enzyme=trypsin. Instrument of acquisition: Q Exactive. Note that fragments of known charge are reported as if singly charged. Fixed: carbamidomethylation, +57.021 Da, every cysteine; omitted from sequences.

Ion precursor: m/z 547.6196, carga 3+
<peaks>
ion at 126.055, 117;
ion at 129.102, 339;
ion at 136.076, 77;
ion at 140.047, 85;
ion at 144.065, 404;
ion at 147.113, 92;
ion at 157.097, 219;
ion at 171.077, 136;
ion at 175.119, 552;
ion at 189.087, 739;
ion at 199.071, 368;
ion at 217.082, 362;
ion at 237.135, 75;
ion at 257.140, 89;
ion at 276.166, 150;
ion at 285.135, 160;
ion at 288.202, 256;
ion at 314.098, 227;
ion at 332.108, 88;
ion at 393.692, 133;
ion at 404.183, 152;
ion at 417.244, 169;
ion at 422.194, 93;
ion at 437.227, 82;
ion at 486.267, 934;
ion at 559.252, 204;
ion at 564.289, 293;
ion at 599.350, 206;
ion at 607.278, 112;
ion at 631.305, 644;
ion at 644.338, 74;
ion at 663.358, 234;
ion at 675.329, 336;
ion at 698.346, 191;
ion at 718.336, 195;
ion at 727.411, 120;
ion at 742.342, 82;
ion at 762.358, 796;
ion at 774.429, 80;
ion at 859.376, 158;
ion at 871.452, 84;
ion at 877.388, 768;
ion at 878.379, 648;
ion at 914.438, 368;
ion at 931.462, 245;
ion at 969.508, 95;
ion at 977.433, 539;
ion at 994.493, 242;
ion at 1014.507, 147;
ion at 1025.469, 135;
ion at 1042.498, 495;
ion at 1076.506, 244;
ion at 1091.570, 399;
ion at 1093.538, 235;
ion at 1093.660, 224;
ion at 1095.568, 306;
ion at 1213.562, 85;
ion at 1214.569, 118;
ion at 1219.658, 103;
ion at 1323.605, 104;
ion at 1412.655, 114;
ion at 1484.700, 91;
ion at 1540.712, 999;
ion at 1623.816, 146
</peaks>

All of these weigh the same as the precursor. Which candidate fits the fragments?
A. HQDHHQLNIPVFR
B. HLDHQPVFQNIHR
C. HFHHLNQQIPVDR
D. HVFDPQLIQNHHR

Answer: C (HFHHLNQQIPVDR). b and y ions matched in the spectrum: 1 for A, 2 for B, 12 for C and 2 for D.

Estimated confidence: 99%
Fragment ions: y1 175.119 | a2 257.140 | b2 285.135 | b6++ 393.692 | b3-H2O 404.183 | b3 422.194 | y4 486.267 | b4 559.252 | y5 599.350 | y6 727.411 | b7 914.438 | y8 969.508 | a8 1014.507 | b8-NH3 1025.469 | b8 1042.498 | y10 1219.658